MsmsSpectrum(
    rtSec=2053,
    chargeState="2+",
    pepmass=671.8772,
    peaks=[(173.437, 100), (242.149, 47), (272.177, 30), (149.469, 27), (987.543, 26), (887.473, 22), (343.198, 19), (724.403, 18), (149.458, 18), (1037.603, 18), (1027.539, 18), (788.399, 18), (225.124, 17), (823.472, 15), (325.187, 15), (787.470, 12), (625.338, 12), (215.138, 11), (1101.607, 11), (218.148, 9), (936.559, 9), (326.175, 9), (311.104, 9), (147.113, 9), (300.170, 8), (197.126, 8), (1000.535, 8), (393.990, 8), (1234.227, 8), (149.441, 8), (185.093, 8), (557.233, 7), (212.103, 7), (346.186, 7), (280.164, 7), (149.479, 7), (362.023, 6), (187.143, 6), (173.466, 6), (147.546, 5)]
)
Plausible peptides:
1) IQTIVYM[Oxidation]FLAK (confidence 0.99)
Mods: oxidation on M7
Formula: C64H103N13O16S
Mass error: +2.4 ppm
Neutral mass: 1341.740 Da
Annotated peaks: 147.113 y1 | 218.148 y2 | 225.124 b2-17 | 242.149 b2 | 325.187 b3-18 | 326.175 b3-17 | 343.198 b3 | 625.338 y5 | 724.403 y6-64 | 788.399 y6 | 823.472 y7-64 | 887.473 y7 | 936.559 y8-64 | 1037.603 y9-64 | 1101.607 y9

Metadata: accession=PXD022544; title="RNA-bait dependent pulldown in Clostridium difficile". The sample was obtained from Clostridioides difficile 630. The sample: strain: 630; material: cell lysate; extract: RNA-bait pull-down eluate (streptavidin beads). The enzyme used for digestion was trypsin. The spectra come from Orbitrap Fusion, and fragmentation was by HCD.